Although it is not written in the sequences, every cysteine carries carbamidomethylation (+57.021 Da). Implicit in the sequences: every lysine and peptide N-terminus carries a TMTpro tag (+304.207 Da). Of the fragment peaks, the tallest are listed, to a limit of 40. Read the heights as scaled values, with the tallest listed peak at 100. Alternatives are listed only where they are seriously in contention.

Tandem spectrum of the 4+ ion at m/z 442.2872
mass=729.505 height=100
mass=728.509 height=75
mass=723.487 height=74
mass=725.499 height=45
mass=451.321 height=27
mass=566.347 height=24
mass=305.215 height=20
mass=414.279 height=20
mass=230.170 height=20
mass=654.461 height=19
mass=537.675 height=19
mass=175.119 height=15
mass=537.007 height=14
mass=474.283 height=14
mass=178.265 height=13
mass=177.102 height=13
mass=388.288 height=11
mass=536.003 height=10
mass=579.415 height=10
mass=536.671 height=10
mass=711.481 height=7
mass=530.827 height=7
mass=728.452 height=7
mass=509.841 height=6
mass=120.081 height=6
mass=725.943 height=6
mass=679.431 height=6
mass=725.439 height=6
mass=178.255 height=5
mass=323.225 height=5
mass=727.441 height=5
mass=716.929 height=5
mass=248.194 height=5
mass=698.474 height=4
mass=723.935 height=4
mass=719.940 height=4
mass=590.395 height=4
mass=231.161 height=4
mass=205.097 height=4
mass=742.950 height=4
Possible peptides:
  RSTVAQLVKR (confidence 80%)
  RTGTVQVLKR (confidence 5%)
Measured neutral mass: 1765.120 Da
Peak assignments for the first candidate: [(175.12, "y1"), (231.16, "b1(2+)"), (305.22, "intact tag"), (474.28, "b6(2+)"), (509.84, "y6(2+)"), (530.83, "b7(2+)"), (590.40, "y2-NH3")]

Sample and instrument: The sample analysed here came from Mus musculus. Conditions of this sample: material: heart. Peptides were generated by digestion with trypsin. Acquisition: HCD on Orbitrap Fusion Lumos.